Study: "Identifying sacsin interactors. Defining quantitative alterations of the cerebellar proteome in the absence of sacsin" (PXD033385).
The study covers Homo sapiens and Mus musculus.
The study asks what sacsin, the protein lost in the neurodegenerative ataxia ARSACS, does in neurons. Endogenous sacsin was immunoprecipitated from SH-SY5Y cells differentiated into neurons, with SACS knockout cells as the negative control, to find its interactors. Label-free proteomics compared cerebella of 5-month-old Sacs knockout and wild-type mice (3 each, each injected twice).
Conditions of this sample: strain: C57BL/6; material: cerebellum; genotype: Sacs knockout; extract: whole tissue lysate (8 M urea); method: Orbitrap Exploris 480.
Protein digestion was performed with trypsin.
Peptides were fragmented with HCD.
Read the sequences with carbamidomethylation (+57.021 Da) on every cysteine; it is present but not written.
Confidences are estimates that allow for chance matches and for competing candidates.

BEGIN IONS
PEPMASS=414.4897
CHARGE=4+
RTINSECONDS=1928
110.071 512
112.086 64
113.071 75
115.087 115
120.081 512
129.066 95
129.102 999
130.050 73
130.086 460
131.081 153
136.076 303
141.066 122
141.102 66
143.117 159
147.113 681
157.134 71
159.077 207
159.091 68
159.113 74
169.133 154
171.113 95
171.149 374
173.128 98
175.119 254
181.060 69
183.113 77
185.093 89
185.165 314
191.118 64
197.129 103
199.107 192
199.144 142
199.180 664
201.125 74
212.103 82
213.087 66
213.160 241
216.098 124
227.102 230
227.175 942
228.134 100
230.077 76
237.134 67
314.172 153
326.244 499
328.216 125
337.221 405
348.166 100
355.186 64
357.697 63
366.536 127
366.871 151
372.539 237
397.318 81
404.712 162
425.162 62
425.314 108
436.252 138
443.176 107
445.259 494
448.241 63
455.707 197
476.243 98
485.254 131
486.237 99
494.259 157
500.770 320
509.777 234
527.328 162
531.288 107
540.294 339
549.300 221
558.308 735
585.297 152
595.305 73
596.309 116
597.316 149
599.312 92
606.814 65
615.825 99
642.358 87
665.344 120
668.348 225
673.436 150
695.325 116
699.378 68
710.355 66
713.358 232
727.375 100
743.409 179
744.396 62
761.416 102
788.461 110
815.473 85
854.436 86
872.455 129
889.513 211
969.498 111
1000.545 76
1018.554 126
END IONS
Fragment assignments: immonium R-NH3 = 112.086, y1-H2O = 129.102, y1-NH3 = 130.086, y1 = 147.113, a2 = 199.180, b2 = 227.175, int VVD = 314.172, b3 = 326.244, y5-H2O^2 = 328.216, y5^2 = 337.221, y9^3 = 372.539, a4 = 397.318, b4 = 425.314, y7-H2O^2 = 436.252, int DPET = 443.176, y7^2 = 445.259, y8-H2O^2 = 500.770, y8^2 = 509.777, int ERLK = 527.328, y9-H2O^2 = 549.300, y9^2 = 558.308, y10-H2O^2 = 606.814, y10^2 = 615.825, y5 = 673.436, y6 = 788.461, y7 = 889.513, y8-H2O = 1000.545, y8 = 1018.554
Proposed peptide: LLVVDPETDERLKK (0.99)
Modified residues: none | Calculated monoisotopic mass: 1653.9301 Da | Precursor error: -0.3 ppm | Backbone bonds with an ion: 9 of 13 | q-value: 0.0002 | Measured neutral mass: 1653.930 Da | Residues whose order the peaks leave open: E10-K13